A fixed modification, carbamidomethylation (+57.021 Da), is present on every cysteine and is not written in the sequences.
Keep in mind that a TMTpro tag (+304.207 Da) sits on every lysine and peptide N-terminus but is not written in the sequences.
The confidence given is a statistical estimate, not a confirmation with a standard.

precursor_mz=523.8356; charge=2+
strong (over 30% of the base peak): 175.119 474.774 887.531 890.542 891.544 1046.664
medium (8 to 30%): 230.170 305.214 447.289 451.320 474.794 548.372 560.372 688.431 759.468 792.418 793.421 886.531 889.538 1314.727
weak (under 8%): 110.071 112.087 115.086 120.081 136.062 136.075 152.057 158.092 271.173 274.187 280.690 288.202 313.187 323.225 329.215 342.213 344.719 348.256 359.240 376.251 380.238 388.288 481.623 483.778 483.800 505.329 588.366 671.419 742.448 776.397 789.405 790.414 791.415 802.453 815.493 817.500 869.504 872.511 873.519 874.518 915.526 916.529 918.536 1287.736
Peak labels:
ion	m/z
y1	175.119
y2	288.202
y3	359.240
y6	671.419
b1	376.251
b2	447.289
b3	560.372
b4	688.431
b5	759.468
y1-NH3	158.092
y2-NH3	271.173
y3-NH3	342.213
b5-NH3	742.448
a1	348.256
p	1046.664
imm. R-NH3	112.087
whole tag	305.214
Hits:
#1 AALQAIR - 95%
Bond coverage: 6 of 6

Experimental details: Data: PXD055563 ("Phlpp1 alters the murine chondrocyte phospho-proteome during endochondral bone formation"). This sample is of Mus musculus origin. Sample conditions: material: chondrocytes; extract: phosphopeptide enriched (Fe-NTA); fraction: 08. The digestion used trypsin. Tandem mass spectra were obtained on Orbitrap Fusion Lumos.